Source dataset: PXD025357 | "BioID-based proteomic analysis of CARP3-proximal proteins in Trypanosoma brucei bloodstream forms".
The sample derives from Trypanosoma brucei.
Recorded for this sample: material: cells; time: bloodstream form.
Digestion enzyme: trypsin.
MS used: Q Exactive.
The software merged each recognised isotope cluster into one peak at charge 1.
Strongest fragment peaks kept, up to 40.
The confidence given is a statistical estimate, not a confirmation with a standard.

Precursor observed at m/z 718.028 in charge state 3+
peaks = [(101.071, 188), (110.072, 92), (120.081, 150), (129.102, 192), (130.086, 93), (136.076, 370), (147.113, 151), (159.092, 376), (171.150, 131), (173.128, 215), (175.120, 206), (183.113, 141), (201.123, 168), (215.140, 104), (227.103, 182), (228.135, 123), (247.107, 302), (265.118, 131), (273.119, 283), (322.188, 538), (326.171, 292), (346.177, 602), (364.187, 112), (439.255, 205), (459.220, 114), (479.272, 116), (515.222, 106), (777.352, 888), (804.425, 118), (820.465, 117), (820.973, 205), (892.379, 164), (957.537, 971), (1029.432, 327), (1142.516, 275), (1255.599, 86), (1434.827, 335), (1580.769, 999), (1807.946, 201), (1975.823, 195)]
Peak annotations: [(175.120, "y(1)"), (322.188, "y(2)"), (777.352, "y(7)"), (892.379, "y(8)"), (1029.432, "y(9)"), (515.222, "y(9)^2"), (1142.516, "y(10)"), (1255.599, "y(11)"), (1580.769, "y(14)"), (201.123, "b(2)"), (183.113, "b(2)-18"), (173.128, "a(2)"), (227.103, "int(PE)"), (228.135, "int(QV)"), (273.119, "int(SGQ)"), (326.171, "int(VPE)"), (439.255, "int(PEVI)"), (101.071, "immonium Q"), (110.072, "immonium H"), (120.081, "immonium F")]
Match: LSSGQVPEVIIHDPEGGDFR
Estimated probability: 90%
Elemental formula: C94H146N26O32; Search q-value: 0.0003; Protein's organism: Trypanosoma brucei; Measured neutral mass: 2151.062 Da; Stretches of unproven order: L1-S2, S3-V6, P7-V9, P14-D18